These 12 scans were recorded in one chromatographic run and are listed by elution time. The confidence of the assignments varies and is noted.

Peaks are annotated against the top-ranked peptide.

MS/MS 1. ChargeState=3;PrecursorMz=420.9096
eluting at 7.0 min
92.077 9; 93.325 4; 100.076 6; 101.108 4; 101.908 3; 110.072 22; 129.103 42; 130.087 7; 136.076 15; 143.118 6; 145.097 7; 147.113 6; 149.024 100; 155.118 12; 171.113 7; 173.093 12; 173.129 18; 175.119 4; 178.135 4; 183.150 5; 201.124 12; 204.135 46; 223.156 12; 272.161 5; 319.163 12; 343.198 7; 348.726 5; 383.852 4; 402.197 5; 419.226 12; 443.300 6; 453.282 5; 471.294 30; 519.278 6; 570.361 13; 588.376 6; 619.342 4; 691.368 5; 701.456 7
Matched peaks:
m/z 101.11: a1
m/z 129.10: y1-H2O
m/z 130.09: y1-NH3
m/z 147.11: y1
m/z 204.14: y2
m/z 272.16: internal TAV
m/z 319.16: y3
m/z 343.20: internal TAVA
m/z 402.20: y4-H2O
m/z 443.30: a5
m/z 453.28: b5-H2O
m/z 471.29: b5
m/z 519.28: y5
m/z 570.36: b6
m/z 691.37: y7
Candidates:
* KTAVAVATVTN(+0.98)GK	probable, 95%
Elemental formula: C54H97N15O19
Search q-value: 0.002
From protein: 40S ribosomal protein S16, putative (PF3D7_0813900, Q8IAX5)
Organism: Plasmodium falciparum
Precursor neutral mass: 1259.707 Da

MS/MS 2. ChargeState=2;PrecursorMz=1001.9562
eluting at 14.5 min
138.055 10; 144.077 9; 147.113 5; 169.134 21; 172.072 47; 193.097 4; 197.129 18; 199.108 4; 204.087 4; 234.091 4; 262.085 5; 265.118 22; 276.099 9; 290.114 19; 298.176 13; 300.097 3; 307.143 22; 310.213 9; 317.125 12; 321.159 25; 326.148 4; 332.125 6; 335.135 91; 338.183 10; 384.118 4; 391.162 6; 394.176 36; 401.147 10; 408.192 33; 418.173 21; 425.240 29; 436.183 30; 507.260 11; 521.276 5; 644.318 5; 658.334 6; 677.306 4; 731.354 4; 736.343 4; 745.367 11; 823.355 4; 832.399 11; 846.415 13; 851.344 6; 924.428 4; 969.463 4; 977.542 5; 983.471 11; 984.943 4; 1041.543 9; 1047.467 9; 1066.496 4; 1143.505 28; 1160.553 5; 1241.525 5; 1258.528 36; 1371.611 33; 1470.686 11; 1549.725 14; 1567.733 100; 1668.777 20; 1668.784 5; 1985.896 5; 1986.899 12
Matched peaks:
m/z 144.08: a2
m/z 147.11: y1
m/z 169.13: internal PV-CO
m/z 172.07: b2
m/z 197.13: internal PV
m/z 199.11: internal TP
m/z 234.09: internal SC(+71.04)-CO
m/z 262.09: internal SC(+71.04)
m/z 265.12: internal YT
m/z 298.18: internal TPV
m/z 307.14: a3
m/z 310.21: internal PVL
m/z 317.13: b3-H2O
m/z 321.16: y2
m/z 326.15: internal HTS
m/z 335.14: b3
m/z 338.18: internal SHI
m/z 391.16: y3-NH3
m/z 408.19: y3
m/z 418.17: b4-H2O
m/z 425.24: internal PVLD
m/z 436.18: b4
m/z 521.28: y4
m/z 658.33: y5
m/z 677.31: y11-H2O^2+
m/z 745.37: y6
m/z 846.42: y7
m/z 983.47: y8
m/z 1143.51: y9
m/z 1241.53: b11-NH3
m/z 1371.61: y11
m/z 1470.69: y12
m/z 1549.73: y13-H2O
m/z 1567.73: y13
m/z 1668.78: y14
Candidates:
* NGYTPVLDC(+57.02)HTSHISC(+71.04)K	probable, 90%
Elemental formula: C84H131N25O28S2
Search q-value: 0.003
From protein: Elongation factor 1-alpha (PF3D7_1357000, Q8I0P6)
Organism: Plasmodium falciparum
Precursor neutral mass: 2001.898 Da

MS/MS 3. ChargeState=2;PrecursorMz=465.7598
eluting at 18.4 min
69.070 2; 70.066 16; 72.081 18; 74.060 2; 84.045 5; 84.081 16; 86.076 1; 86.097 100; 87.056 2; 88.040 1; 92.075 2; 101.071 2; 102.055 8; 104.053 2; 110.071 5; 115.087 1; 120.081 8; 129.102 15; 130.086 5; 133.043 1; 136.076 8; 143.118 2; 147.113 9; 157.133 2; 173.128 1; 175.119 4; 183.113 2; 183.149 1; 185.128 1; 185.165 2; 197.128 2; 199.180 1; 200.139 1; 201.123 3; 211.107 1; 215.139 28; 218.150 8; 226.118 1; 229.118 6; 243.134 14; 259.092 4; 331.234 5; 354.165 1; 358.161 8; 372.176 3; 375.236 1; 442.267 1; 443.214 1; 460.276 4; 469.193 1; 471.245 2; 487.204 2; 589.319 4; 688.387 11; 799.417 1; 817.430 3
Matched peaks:
m/z 72.08: immonium V
m/z 84.05: immonium E-H2O
m/z 84.08: immonium K-NH3
m/z 86.10: immonium L/I
m/z 102.06: immonium E
m/z 129.10: y1-H2O
m/z 130.09: y1-NH3
m/z 147.11: y1
m/z 157.13: internal LA-CO
m/z 185.13: internal LA
m/z 200.14: y2-H2O
m/z 201.12: y2-NH3
m/z 211.11: internal EV-H2O
m/z 215.14: a2
m/z 218.15: y2
m/z 229.12: internal EV
m/z 243.13: b2
m/z 259.09: internal EE
m/z 331.23: y3
m/z 354.17: internal EEL-H2O
m/z 358.16: internal EVE
m/z 372.18: internal EEL
m/z 442.27: y4-H2O
m/z 443.21: internal EELA
m/z 460.28: y4
m/z 471.25: b4
m/z 487.20: internal EVEE
m/z 589.32: y5
m/z 688.39: y6
m/z 799.42: y7-H2O
m/z 817.43: y7
Candidates:
* LEVEELAK	probable, 90%
Elemental formula: C41H71N9O15
Precursor neutral mass: 929.505 Da

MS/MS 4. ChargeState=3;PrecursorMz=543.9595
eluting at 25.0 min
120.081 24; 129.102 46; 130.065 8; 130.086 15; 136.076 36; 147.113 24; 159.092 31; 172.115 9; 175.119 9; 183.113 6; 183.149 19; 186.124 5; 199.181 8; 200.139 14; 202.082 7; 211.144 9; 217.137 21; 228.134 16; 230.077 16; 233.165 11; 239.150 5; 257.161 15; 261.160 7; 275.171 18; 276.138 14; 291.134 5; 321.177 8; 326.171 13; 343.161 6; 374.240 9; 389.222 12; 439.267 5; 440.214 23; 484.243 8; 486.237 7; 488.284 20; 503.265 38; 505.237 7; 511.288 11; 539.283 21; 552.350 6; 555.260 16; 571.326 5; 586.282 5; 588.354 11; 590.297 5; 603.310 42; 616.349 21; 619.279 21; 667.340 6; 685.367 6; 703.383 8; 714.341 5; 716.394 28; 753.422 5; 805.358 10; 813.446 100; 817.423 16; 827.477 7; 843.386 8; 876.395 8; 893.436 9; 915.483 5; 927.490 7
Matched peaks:
m/z 129.10: y1-H2O
m/z 130.09: y1-NH3
m/z 147.11: y1
m/z 183.15: internal PL-CO
m/z 200.14: internal LN-CO
m/z 202.08: internal SN
m/z 211.14: internal PL
m/z 228.13: internal LN
m/z 230.08: internal N(+0.98)N
m/z 257.16: y2-H2O
m/z 275.17: y2
m/z 276.14: b2
m/z 326.17: internal PLN(+0.98)
m/z 343.16: internal LN(+0.98)N
m/z 374.24: y3
m/z 389.22: b3
m/z 439.27: b4-CH4SO
m/z 440.21: internal NPLN(+0.98)
m/z 486.24: b4-NH3
m/z 488.28: y4
m/z 503.27: b4
m/z 539.28: internal PLN(+0.98)NV
m/z 552.35: b5-CH4SO
m/z 586.28: y5-NH3
m/z 588.35: a5
m/z 603.31: y5
m/z 616.35: b5
m/z 667.34: internal PLN(+0.98)NVQ
m/z 685.37: b6-H2O
m/z 703.38: b6
m/z 716.39: y6
m/z 753.42: b7-CH4SO
m/z 813.45: y7
m/z 817.42: b7
m/z 927.49: y8
Candidates:
* M(+15.99)KLNISNPLN(+0.98)NVQK	probable, 95%
Elemental formula: C69H120N20O23S
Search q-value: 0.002
From protein: 40S ribosomal protein S6 (PF3D7_1342000, Q8IDR9)
Organism: Plasmodium falciparum
Precursor neutral mass: 1628.857 Da

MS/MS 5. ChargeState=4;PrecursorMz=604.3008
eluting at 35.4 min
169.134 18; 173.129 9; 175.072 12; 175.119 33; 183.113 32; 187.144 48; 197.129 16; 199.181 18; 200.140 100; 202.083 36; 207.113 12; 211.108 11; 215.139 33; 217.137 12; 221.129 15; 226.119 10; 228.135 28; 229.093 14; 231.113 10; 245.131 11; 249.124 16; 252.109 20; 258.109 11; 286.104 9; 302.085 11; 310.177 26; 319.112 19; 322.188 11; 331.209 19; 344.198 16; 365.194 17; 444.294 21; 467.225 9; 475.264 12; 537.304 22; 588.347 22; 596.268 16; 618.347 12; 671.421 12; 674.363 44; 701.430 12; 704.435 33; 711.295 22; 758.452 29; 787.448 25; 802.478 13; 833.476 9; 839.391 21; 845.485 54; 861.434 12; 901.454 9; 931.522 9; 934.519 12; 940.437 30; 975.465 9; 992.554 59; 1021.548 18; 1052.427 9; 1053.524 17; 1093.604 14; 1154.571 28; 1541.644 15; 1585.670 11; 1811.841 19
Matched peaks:
m/z 200.14: a2
m/z 211.11: b2-NH3
m/z 228.14: b2
m/z 310.18: y2
m/z 365.19: internal LHN
m/z 537.30: y4
m/z 674.36: y5
m/z 787.45: y6
m/z 934.52: y7
m/z 1021.55: y8
Candidates:
* NLSNYSQNKDDLSFLHNIYK picked at isotope +1	probable, 90%
Elemental formula: C107H161N29O35
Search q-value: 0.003
From protein: DnaJ protein, putative (PF3D7_0823800, Q8IB72)
Organism: Plasmodium falciparum
Precursor neutral mass: 2413.174 Da (M+1 peak)

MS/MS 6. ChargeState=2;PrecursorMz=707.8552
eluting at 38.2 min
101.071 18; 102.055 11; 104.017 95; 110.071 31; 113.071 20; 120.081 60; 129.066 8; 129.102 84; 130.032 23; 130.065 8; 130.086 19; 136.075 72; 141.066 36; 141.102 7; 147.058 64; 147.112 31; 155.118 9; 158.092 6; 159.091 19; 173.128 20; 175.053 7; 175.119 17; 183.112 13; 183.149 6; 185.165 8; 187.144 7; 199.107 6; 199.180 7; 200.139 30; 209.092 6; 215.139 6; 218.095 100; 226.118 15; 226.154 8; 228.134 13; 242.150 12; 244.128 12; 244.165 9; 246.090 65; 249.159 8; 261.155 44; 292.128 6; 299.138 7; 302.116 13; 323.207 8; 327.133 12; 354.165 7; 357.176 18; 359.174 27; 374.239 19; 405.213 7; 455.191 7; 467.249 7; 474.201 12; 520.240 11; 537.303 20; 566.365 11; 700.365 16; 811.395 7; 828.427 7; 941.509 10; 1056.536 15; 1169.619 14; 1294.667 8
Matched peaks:
m/z 101.07: immonium Q
m/z 129.10: y1-H2O
m/z 130.09: y1-NH3
m/z 136.08: immonium Y
m/z 147.06: a1
m/z 147.11: y1
m/z 200.14: internal IN-CO
m/z 218.10: a2
m/z 228.13: internal IN
m/z 242.15: internal LQ
m/z 244.13: y2-NH3
m/z 246.09: b2
m/z 261.16: y2
m/z 292.13: internal QY
m/z 299.14: internal YY-CO
m/z 327.13: internal YY
m/z 357.18: internal DLQ
m/z 359.17: b3
m/z 374.24: y3
m/z 405.21: internal LQY
m/z 455.19: internal QYY
m/z 474.20: b4
m/z 520.24: internal DLQY
m/z 537.30: y4
m/z 700.37: y5
m/z 811.40: y6-NH3
m/z 828.43: y6
m/z 941.51: y7
m/z 1056.54: y8
m/z 1169.62: y9
Candidates:
* C(+71.04)ALDLQYYINK	favoured, 75%
Precursor neutral mass: 1413.696 Da

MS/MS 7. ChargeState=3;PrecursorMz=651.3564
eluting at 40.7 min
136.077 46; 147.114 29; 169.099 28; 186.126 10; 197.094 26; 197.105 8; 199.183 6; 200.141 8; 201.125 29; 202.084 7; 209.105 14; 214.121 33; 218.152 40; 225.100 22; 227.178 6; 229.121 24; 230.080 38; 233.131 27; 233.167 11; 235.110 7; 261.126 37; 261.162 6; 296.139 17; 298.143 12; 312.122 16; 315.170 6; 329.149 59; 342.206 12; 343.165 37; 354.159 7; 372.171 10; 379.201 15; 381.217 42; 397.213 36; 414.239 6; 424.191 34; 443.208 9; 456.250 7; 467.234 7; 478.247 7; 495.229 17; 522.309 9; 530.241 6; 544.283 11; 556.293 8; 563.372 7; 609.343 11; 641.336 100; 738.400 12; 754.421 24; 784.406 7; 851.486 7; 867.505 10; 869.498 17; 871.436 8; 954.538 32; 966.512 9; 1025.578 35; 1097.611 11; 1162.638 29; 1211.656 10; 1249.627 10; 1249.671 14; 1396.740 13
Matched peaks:
m/z 136.08: immonium Y
m/z 147.11: y1
m/z 186.13: a2
m/z 197.09: b2-NH3
m/z 197.11: internal SH-CO
m/z 199.18: internal IL-CO
m/z 200.14: y2-H2O
m/z 201.13: y2-NH3
m/z 202.08: internal ND-CO
m/z 209.11: internal HA
m/z 214.12: b2
m/z 218.15: y2
m/z 225.10: internal SH
m/z 227.18: internal IL
m/z 229.12: internal DI
m/z 230.08: internal ND
m/z 233.13: internal PY-CO
m/z 233.17: internal LF-CO
m/z 235.11: internal FS
m/z 261.13: internal PY
m/z 261.16: internal LF
m/z 296.14: internal SHA
m/z 312.12: b3-NH3
m/z 329.15: b3
m/z 342.21: internal DIL
m/z 343.17: internal NDI
m/z 354.16: internal FSH-H2O
m/z 372.17: internal FSH
m/z 381.22: y3
m/z 424.19: internal PYY
m/z 443.21: internal FSHA
m/z 456.25: internal NDIL
m/z 495.23: internal PYYA
m/z 544.28: y4
m/z 641.34: y5
m/z 754.42: y6
m/z 867.51: y7
m/z 954.54: y8
m/z 1025.58: y9
m/z 1162.64: y10
m/z 1249.67: y11
m/z 1396.74: y12
Candidates:
* VNDILFSHASILPYYAK picked at isotope +1	probable, 90%
Elemental formula: C93H139N21O25
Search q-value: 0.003
From protein: Shewanella-like protein phosphatase 2 (PF3D7_1206000, Q8I5Y5)
Organism: Plasmodium falciparum
Precursor neutral mass: 1951.047 Da (M+1 peak)

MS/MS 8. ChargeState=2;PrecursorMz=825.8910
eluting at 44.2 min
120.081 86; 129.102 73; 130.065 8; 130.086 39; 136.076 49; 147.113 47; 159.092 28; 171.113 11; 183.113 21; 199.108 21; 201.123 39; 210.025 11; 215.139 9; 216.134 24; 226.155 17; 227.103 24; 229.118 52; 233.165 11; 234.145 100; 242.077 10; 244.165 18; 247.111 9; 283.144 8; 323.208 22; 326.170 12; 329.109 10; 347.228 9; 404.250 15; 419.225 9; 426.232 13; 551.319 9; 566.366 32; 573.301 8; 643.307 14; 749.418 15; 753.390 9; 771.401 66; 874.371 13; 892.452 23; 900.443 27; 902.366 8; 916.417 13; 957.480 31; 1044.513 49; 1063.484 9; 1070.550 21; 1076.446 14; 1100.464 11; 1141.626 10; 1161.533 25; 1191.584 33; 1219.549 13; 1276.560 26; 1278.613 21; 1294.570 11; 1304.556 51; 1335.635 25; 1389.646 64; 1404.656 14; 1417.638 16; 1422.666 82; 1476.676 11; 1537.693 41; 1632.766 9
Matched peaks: no ion series assigned
Candidates: not identified
Precursor neutral mass: 1649.767 Da

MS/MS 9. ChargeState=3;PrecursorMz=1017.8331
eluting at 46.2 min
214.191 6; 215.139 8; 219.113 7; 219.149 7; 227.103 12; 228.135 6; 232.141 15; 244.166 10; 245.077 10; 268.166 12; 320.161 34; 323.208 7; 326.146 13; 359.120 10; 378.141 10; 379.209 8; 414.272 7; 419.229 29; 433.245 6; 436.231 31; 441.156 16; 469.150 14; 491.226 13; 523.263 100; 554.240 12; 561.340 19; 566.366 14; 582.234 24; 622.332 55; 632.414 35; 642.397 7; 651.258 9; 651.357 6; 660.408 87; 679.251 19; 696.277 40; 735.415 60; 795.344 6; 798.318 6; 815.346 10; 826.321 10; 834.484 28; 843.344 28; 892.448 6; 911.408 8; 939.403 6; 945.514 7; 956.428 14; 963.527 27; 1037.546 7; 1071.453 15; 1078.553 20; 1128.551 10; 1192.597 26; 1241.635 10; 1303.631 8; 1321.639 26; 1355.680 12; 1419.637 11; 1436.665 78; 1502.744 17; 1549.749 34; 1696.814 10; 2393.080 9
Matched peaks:
m/z 214.19: a2
m/z 215.14: internal IT
m/z 219.11: internal AF
m/z 228.14: internal LN
m/z 232.14: y2
m/z 245.08: internal DE
m/z 320.16: internal TAF
m/z 359.12: internal DEN
m/z 379.21: y3
m/z 414.27: b4
m/z 419.23: internal TAFV
m/z 433.25: internal ITAF
m/z 436.23: y4
m/z 469.15: internal PGD(-18.01)GC(+57.02)
m/z 523.26: y5
m/z 561.34: b5
m/z 582.23: internal PGD(-18.01)GC(+57.02)L
m/z 622.33: y6
m/z 632.41: a6
m/z 642.40: b6-H2O
m/z 660.41: b6
m/z 735.42: y7
m/z 834.48: y8
m/z 945.51: y9-H2O
m/z 963.53: y9
m/z 1078.55: y10
m/z 1128.55: b11
m/z 1192.60: y11
m/z 1241.64: b12
m/z 1303.63: y12-H2O
m/z 1321.64: y12
m/z 1355.68: b13
m/z 1419.64: y13-NH3
m/z 1436.67: y13
m/z 1502.74: b14
m/z 1549.75: y14
m/z 1696.81: y15
Candidates:
* KITAFVPGD(-18.01)GC(+57.02)LNFIDENDEVLVSGFGR	probable, 85%
Elemental formula: C136H207N35O43S
From protein: 40S ribosomal protein S23, putative (PF3D7_0306900, O97248)
Organism: Plasmodium falciparum
Precursor neutral mass: 3050.477 Da

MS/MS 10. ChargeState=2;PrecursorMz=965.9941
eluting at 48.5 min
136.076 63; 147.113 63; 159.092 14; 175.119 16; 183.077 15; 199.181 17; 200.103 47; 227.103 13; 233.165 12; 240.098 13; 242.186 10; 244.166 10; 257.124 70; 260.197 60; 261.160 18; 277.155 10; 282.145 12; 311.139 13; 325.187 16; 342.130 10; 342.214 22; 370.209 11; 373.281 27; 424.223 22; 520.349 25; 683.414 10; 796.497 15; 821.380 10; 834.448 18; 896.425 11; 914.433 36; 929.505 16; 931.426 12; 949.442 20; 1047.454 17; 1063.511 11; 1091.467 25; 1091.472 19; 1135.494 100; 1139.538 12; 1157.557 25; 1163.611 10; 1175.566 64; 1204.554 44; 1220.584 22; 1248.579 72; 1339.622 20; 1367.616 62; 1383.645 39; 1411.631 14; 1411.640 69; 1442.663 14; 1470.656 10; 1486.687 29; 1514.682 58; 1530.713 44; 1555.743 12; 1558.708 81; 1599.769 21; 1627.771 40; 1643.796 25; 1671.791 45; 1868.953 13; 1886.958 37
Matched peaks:
m/z 136.08: immonium Y
m/z 147.11: y1
m/z 183.08: b2-NH3
m/z 200.10: b2
m/z 233.17: internal FL-CO
m/z 240.10: b3-NH3
m/z 242.19: y2-H2O
m/z 257.12: b3
m/z 260.20: y2
m/z 261.16: internal FL
m/z 277.16: internal LY
m/z 311.14: internal YF
m/z 342.21: a4
m/z 370.21: b4
m/z 373.28: y3
m/z 424.22: b5-NH3
m/z 520.35: y4
m/z 683.41: y5
m/z 796.50: y6
m/z 1135.49: b11
m/z 1157.56: y9-H2O
m/z 1175.57: y9
m/z 1220.58: a12
m/z 1248.58: b12
m/z 1383.65: a13
m/z 1411.64: b13
m/z 1530.71: a14
m/z 1558.71: b14
m/z 1643.80: a15
m/z 1671.79: b15
Candidates:
* AQGIATTIPEDLYFLIK with a calcium ion in place of two protons (+37.947 Da); the site is not settled	probable, 90%
From protein: 40S ribosomal protein S15 (PF3D7_1358800, Q8IDB0)
Organism: Plasmodium falciparum
Precursor neutral mass: 1929.974 Da

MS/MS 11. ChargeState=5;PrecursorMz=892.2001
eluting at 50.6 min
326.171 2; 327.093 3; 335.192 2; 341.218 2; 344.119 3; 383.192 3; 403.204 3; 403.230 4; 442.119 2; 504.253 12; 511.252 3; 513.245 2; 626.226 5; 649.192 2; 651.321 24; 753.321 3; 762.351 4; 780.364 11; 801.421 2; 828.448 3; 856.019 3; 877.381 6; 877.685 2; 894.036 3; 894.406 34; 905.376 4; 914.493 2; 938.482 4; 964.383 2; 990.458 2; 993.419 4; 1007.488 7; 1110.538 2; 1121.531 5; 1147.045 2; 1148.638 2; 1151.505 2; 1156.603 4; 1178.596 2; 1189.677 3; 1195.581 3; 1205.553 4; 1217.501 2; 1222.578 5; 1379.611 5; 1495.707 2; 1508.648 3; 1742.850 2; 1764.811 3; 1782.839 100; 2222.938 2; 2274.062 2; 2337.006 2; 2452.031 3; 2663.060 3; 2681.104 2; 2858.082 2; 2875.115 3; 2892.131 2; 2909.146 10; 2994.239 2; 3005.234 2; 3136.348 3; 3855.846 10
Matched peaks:
m/z 327.09: b3-NH3
m/z 344.12: b3
m/z 403.20: y3
m/z 442.12: b4-NH3
m/z 504.25: y4
m/z 513.25: internal DHLF
m/z 651.32: y5
m/z 762.35: y6-H2O
m/z 780.36: y6
m/z 877.38: y7-NH3
m/z 894.41: y7
m/z 990.46: y8-NH3
m/z 1007.49: y8
m/z 1121.53: y9
m/z 1205.55: y10-NH3
m/z 1222.58: y10
m/z 2892.13: b25-NH3
m/z 2909.15: b25
m/z 3005.23: b26-NH3
Candidates:
* DNNDNNNDDDNNKNNSVDHIDHLFDILVTNINEFTNNR picked at isotope +1	favoured, 75%
Precursor neutral mass: 4455.964 Da (M+1 peak)

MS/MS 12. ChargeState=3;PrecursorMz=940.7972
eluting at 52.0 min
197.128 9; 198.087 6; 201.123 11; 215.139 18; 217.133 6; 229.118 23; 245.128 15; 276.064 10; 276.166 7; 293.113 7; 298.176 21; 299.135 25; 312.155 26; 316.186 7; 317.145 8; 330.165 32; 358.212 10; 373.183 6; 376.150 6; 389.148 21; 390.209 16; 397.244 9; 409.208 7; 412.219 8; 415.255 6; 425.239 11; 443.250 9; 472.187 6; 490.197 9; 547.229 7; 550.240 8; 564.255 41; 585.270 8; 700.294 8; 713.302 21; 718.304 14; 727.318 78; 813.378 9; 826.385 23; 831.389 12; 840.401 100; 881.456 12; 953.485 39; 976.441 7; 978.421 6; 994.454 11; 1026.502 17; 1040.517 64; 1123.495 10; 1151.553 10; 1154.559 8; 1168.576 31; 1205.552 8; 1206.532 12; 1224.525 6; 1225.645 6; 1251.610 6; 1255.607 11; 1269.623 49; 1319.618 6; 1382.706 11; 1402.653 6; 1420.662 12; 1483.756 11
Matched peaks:
m/z 197.13: internal TL-H2O
m/z 201.12: a2
m/z 215.14: internal TL
m/z 229.12: b2
m/z 276.06: internal C(+57.02)D
m/z 276.17: y2
m/z 293.11: internal YE
m/z 298.18: internal TLT-H2O
m/z 299.14: internal TQS-H2O
m/z 312.16: b3-H2O
m/z 316.19: internal TLT
m/z 317.15: internal TQS
m/z 330.17: b3
m/z 373.18: y3-NH3
m/z 389.15: internal LC(+57.02)D
m/z 390.21: y3
m/z 415.26: a4
m/z 425.24: b4-H2O
m/z 443.25: b4
m/z 490.20: internal DTLC(+57.02)
m/z 547.23: y4-NH3
m/z 564.26: y4
m/z 585.27: b5-H2O
m/z 700.29: b6-H2O
m/z 718.30: b6
m/z 727.32: y5
m/z 813.38: b7-H2O
m/z 831.39: b7
m/z 840.40: y6
m/z 953.49: y7
m/z 976.44: b8-H2O
m/z 994.45: b8
m/z 1040.52: y8
m/z 1123.50: b9
m/z 1151.55: y9-NH3
m/z 1168.58: y9
m/z 1206.53: b10-H2O
m/z 1251.61: y10-H2O
m/z 1269.62: y10
m/z 1319.62: b11-H2O
m/z 1382.71: y11
m/z 1420.66: b12-H2O
m/z 1483.76: y12
Candidates:
* LDTLC(+57.02)DLYETLTITQSIIYC(+71.04)NTR	probable, 90%
Elemental formula: C122H198N30O42S2
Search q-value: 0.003
From protein: RNA helicase (PF3D7_1468700, Q8IKF0)
Organism: Plasmodium falciparum
Precursor neutral mass: 2819.370 Da

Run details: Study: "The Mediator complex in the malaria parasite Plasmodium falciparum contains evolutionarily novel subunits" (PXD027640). Sample origin: Plasmodium falciparum 3D7. The sample: strain: 3D7; genotype: PfMed31 HA-tagged; treatment: bait: PfMed31-HA. Proteins were subjected to digestion with trypsin. Spectra from Q Exactive.